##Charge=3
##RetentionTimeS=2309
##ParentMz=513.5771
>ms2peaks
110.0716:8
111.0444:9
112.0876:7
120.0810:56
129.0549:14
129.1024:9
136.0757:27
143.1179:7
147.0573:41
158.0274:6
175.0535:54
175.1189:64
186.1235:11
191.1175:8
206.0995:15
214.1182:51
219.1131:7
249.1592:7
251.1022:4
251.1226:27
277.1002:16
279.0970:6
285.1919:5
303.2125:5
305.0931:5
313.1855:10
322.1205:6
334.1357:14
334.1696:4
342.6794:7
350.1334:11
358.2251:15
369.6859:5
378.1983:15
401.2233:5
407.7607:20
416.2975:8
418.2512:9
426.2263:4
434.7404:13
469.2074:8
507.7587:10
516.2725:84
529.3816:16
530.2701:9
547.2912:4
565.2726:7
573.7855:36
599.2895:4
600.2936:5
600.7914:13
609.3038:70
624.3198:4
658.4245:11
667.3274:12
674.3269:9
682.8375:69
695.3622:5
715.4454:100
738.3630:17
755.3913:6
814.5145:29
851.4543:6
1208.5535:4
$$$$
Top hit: [+43.0058]-MFADYLAHESRR [firm]
PTMs: carbamylation on the N-terminus
Chemical formula: C66H99N21O20S
Precursor mass error: -0.1 ppm
Matched intensity: 62%
Backbone bonds with an ion: 10 of 11
Protein match: Coatomer subunit epsilon (COPE, O14579)
Location: 86-97
Fragment assignments:
| m/z | ion |
|---|---|
| 175.1189 | y1 +R |
| 418.2512 | y3 +SR |
| 547.2912 | y4 +E |
| 342.6794 | y5^2+ +H |
| 755.3913 | y6 +A |
| 378.1983 | y6^2+ |
| 434.7404 | y7^2+ +L |
| 516.2725 | y8^2+ +Y |
| 573.7855 | y9^2+ +D |
| 609.3038 | y10^2+ +A |
| 682.8375 | y11^2+ +F |
| 175.0535 | b1 +[+43.0058]-M |
| 322.1205 | b2 +F |
| 401.2233 | y3-NH3 |
| 530.2701 | y4-NH3 |
| 667.3274 | y5-NH3 |
| 334.1696 | y5-NH3^2+ |
| 738.3630 | y6-NH3 |
| 369.6859 | y6-NH3^2+ |
| 851.4543 | y7-NH3 |
| 426.2263 | y7-NH3^2+ |
| 507.7587 | y8-NH3^2+ |
| 565.2726 | y9-NH3^2+ |
| 600.2936 | y10-H2O^2+ |
| 600.7914 | y10-NH3^2+ |
| 674.3269 | y11-NH3^2+ |
| 147.0573 | a1 |
| 191.1175 | internal FA-CO |
| 219.1131 | internal FA |
| 251.1022 | internal DY-CO |
| 279.0970 | internal DY |
| 350.1334 | internal ADY |
| 110.0716 | immonium H |
| 112.0876 | immonium R-NH3 |
| 120.0810 | immonium F |
| 136.0757 | immonium Y |

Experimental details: The biological source of the sample is Homo sapiens. The digestion used trypsin. Fragmentation by HCD.